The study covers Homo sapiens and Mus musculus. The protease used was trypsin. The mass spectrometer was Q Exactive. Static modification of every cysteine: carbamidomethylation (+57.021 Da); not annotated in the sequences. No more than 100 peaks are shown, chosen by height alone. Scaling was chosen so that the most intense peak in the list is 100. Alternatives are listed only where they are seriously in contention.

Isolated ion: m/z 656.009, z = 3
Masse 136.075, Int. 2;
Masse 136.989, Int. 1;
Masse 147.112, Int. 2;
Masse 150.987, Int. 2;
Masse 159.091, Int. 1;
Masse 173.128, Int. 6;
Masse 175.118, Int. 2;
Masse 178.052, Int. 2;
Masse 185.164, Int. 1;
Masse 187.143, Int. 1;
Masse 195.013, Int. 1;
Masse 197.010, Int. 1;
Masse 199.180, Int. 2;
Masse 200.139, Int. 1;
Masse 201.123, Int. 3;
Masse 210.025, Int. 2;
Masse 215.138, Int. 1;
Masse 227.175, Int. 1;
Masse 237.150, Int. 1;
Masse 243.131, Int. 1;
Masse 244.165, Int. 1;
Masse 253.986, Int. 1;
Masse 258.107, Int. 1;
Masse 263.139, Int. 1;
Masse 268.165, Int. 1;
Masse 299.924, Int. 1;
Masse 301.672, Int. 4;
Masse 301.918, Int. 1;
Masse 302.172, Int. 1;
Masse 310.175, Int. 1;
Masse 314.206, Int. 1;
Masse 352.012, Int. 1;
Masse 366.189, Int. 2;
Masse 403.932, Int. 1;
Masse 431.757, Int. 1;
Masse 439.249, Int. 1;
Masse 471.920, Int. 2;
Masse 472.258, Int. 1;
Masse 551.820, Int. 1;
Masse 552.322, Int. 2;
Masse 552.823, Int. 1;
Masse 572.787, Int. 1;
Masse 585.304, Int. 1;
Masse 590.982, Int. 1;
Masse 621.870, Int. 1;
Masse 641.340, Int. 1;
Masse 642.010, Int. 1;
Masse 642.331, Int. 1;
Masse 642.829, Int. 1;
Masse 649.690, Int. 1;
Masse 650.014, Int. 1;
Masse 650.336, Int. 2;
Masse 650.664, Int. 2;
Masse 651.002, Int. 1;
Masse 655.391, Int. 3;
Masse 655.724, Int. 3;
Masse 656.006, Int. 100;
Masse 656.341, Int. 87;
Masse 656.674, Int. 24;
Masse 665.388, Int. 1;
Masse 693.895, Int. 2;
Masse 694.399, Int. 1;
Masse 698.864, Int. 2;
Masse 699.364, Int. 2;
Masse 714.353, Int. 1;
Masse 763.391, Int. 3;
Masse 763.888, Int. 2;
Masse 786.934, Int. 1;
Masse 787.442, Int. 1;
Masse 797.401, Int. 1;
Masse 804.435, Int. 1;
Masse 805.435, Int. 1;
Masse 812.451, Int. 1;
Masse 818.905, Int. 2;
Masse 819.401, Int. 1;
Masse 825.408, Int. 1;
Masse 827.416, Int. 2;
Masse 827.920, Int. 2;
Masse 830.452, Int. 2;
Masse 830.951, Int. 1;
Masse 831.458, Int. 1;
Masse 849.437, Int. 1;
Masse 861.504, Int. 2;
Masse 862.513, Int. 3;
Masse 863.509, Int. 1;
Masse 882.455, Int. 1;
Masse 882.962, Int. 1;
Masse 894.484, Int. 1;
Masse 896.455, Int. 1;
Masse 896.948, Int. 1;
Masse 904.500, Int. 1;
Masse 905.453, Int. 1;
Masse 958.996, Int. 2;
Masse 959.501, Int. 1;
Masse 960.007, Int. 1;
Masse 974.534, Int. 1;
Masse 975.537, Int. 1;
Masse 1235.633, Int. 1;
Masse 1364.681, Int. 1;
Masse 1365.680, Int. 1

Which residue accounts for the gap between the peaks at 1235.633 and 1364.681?
Peak-to-peak difference 129.048; matches glutamate (E), residue mass 129.043.

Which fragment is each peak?
ion	m/z
y1	175.118
y4 2+	237.150
a3	268.165
y5 2+	301.672
y5 2+ M+1	302.172
y6 2+	366.189
y10 2+	572.787
y5-NH3	585.304
y11-NH3 2+	642.331
y11-NH3 2+ M+1	642.829
precursor-NH3 3+	650.336
precursor 3+	656.006
precursor 3+ M+1	656.341
precursor 3+ M+2	656.674
y12-NH3 2+	698.864
y12-NH3 2+ M+1	699.364
y6-NH3	714.353
y13-NH3 2+	763.391
y13-NH3 2+ M+1	763.888
b7-H2O	804.435
b7-H2O M+1	805.435
b14 2+	825.408
y14-NH3 2+	827.416
y14-NH3 2+ M+1	827.920
b16 2+	896.455
b11	1235.633
b12	1364.681
b12 M+1	1365.680

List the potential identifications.
[-17.0265]-QAIQELRANVEEERAAR
Chance of being right: 0.99

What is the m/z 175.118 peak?
m/z: 175.118 | Ion: y1 | Description: the last residue (R), charge 1+

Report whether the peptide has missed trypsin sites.
2 missed: after R7 and R14.

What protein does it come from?
Large ribosomal subunit protein mL38 (MRPL38, Q96DV4, Homo sapiens), residues 108 to 124.

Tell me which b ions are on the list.
b11, b12, b14 and b16.